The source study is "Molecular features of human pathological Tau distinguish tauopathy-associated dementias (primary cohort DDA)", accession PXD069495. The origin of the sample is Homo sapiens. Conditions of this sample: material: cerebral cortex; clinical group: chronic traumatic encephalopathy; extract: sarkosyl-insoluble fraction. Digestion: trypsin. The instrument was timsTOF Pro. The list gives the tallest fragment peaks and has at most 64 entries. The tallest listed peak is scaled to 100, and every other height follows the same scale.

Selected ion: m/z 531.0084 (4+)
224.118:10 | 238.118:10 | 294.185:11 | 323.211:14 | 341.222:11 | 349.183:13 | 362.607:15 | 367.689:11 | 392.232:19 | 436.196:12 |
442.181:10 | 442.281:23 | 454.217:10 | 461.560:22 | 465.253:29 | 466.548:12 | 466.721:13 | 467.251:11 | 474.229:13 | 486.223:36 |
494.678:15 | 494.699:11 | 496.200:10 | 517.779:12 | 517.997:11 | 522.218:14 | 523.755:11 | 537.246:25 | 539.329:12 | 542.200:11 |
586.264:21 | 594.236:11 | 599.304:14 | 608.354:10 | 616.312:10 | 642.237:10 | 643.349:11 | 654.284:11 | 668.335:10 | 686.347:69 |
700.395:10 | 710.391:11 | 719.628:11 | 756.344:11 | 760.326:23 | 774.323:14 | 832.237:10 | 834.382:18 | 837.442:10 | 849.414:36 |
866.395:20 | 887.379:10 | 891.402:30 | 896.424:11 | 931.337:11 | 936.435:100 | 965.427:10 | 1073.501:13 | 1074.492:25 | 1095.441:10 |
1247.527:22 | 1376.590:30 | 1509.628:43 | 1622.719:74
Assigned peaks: {"486.22": "y3 +C(pam)HR", "599.30": "y4 +I", "686.35": "y5 +S", "849.41": "y6 +Y", "936.44": "y7 +S", "1073.50": "y8 +H", "537.25": "y8++", "1247.53": "y9 +C(pam)", "1509.63": "y11 +DF", "1622.72": "y12 +L", "341.22": "b3 +QIV", "668.34": "y5-H2O", "1376.59": "y10-H2O", "323.21": "b3-H2O", "896.42": "b15-H2O++", "965.43": "b16-NH3++"}
Putative IDs:
* QIVSALDFC(pam)HSYSIC(pam)HR, secure
Mods: propionamide on C9 and propionamide on C15 | Calculated mass: 2119.9932 Da | Matched intensity: 44% | Cleavages seen: 10 of 16 | Source protein: Serine/threonine-protein kinase BRSK1 (BRSK1, Q8TDC3) | Precursor neutral mass: 2120.004 Da | Order not shown by the fragments: Q1-V3, S4-A5, D7-F8, C15-R17